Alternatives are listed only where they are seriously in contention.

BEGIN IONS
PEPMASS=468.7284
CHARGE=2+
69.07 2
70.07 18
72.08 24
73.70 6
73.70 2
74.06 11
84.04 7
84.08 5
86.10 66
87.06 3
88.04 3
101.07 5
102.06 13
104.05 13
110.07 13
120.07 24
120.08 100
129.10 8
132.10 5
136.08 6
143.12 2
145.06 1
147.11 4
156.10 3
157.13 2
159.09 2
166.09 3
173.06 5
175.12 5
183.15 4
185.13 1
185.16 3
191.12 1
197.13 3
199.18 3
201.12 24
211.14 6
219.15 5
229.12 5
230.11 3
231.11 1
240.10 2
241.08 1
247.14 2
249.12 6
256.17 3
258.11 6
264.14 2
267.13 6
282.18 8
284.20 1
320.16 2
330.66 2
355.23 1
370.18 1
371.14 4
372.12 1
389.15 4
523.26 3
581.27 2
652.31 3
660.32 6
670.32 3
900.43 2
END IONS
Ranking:
1. QEMPLAFT (confidence 90%)
Modified residues: none
Chemical formula: C42H65N9O13S
Cleavages seen: 4 of 7
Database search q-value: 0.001
Protein: Vinculin (NEMVEDRAFT_v1g245872, A7SKI3)
Species: Nematostella vectensis
Neutral mass: 935.442 Da
Termini: one end was not made by the enzyme
Order not shown by the fragments: Q1-E2, P4-A6
Labelled peaks: y1 (120.07), y2 (267.13), b2 (258.11), b3 (389.15), b6 (670.32), y1-H2O (102.06), y2-H2O (249.12), y3-H2O (320.16), b2-H2O (240.10), b2-NH3 (241.08), b3-H2O (371.14), b3-NH3 (372.12), b5-H2O (581.27), b6-H2O (652.31), a1 (101.07), a2 (230.11), internal-LA-CO (157.13), internal-PL-CO (183.15), internal-LA (185.13), internal-PL (211.14), internal-PLA (282.18), imm P (70.07), imm T (74.06), imm E-H2O (84.04), imm L/I (86.10), imm M (104.05), imm F (120.08)

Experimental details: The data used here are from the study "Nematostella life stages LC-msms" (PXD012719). This sample is of Nematostella vectensis origin. Proteins were proteolysed with trypsin. Acquisition was done on Q Exactive. Fragments with a clear isotope pattern were recalculated as singly charged ions.